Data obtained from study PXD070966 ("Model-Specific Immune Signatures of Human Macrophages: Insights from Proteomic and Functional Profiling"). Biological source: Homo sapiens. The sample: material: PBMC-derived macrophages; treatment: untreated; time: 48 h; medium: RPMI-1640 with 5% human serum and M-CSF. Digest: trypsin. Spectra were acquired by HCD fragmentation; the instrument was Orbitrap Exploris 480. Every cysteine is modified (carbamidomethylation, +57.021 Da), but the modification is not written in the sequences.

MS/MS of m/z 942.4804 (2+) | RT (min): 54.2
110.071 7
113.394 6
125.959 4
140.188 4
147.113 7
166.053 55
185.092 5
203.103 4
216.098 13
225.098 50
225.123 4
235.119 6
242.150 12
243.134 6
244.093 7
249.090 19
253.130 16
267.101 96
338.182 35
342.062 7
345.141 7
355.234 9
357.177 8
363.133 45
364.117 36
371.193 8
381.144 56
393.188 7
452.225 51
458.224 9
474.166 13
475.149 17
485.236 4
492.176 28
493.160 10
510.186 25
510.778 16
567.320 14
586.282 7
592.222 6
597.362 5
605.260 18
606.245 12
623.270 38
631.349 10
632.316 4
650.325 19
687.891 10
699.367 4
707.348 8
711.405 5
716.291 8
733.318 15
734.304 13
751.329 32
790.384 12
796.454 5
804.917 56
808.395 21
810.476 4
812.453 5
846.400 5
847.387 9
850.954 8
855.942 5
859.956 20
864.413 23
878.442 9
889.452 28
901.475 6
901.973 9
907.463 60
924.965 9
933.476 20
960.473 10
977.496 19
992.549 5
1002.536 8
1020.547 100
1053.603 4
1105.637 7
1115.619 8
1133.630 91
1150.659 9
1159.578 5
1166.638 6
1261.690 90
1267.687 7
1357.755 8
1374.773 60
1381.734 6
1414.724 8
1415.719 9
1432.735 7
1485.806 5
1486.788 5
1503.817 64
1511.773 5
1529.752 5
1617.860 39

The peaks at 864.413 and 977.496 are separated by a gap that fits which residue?
Between the peaks lies a gap of 113.083, matching leucine or isoleucine (L/I), for which the residue mass is 113.084.

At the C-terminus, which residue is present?
Methionine, written M.

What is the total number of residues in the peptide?
Length: 17 residues.

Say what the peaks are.
  166.053 y1
  267.101 y2
  381.144 y3
  510.186 y4
  623.270 y5
  751.329 y6
  864.413 y7
  977.496 y8
  1432.735 y13
  225.098 b2
  338.182 b3
  452.225 b4
  650.325 b6
  707.348 b7
  808.395 b8
  907.463 b9
  1020.547 b10
  510.778 b10^2+
  1133.630 b11
  567.320 b11^2+
  1261.690 b12
  631.349 b12^2+
  1374.773 b13
  687.891 b13^2+
  1503.817 b14
  1617.860 b15
  859.956 b16^2+
  203.103 y2-64
  249.090 y2-18
  363.133 y3-18
  364.117 y3-17
  492.176 y4-18
  493.160 y4-17
  605.260 y5-18
  606.245 y5-17
  733.318 y6-18
  734.304 y6-17
  846.400 y7-18
  847.387 y7-17
  960.473 y8-17
  1414.724 y13-18
  1415.719 y13-17
  1529.752 y14-17
  632.316 b6-18
  790.384 b8-18
  889.452 b9-18
  1002.536 b10-18
  1115.619 b11-18
  1357.755 b13-17
  1485.806 b14-18
  1486.788 b14-17
  850.954 b16-18^2+
  992.549 a10
  1105.637 a11
  933.476 precursor-18^2+
  216.098 NT internal
  225.123 LE-18 internal
  242.150 LQ internal
  243.134 LE internal
  244.093 EN internal
  345.141 ENT internal
  355.234 LLQ internal
  357.177 LEN internal
  371.193 QLE internal
  458.224 LENT internal
  485.236 QLEN internal
  110.071 immonium H

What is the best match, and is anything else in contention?
SHINPTGTVLLQLENTM[Oxidation]
Assignment confidence: firm, 99%

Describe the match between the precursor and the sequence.
The expected m/z is 942.4802, making the error +0.2 ppm.

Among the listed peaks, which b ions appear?
b2, b3, b4, b6, b7, b8, b9, b10, b11, b12, b13, b14, b15 and b16.